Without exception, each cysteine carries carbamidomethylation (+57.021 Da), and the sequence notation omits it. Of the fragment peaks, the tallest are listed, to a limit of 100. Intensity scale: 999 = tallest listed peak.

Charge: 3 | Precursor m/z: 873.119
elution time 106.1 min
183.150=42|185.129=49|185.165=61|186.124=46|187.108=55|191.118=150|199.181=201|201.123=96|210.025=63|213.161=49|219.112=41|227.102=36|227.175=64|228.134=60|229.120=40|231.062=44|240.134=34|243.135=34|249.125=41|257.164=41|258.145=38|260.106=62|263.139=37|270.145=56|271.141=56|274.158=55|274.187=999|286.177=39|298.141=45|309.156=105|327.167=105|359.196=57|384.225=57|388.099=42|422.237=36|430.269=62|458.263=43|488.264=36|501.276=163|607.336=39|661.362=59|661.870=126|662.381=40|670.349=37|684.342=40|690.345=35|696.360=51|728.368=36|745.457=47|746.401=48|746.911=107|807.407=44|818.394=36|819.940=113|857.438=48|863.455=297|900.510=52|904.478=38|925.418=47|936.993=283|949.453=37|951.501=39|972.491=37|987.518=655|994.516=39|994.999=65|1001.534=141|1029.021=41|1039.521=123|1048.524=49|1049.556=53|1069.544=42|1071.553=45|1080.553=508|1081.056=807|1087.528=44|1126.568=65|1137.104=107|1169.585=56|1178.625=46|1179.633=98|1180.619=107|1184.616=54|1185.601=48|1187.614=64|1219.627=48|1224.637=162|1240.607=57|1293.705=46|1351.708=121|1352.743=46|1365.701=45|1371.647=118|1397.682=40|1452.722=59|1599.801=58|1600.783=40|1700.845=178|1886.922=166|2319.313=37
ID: VASSLWTFSFGLGAFSGPRIFDVR
Estimated probability: 0.90
Mods: none | Molecular formula: C124H181N31O32 | Calculated mass: 2616.3489 Da | Cleavages seen: 10 of 23 | Precursor neutral mass: 2616.335 Da
Peak annotations:
228.134 int GLG
240.134 b3-H2O
257.164 y2-NH3
258.145 b3
274.187 y2
327.167 b4-H2O
359.196 int ASSL
430.269 a5
458.263 b5
661.362 y12++
746.401 y14++
819.940 y15++
863.455 y16++
936.993 y17++
987.518 y18++
1071.553 y19-H2O++
1080.553 y19++
1081.056 y19++ isotope
1126.568 b10
1137.104 y20++
1180.619 y21++

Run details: Species of origin: Homo sapiens. Sample conditions: material: lung tissue; clinical group: adjacent non-malignant lung tissue; method: nanoLC-MS/MS, Q Exactive Plus, data-dependent, label-free. Peptides were generated by digestion with trypsin. Fragmentation by HCD.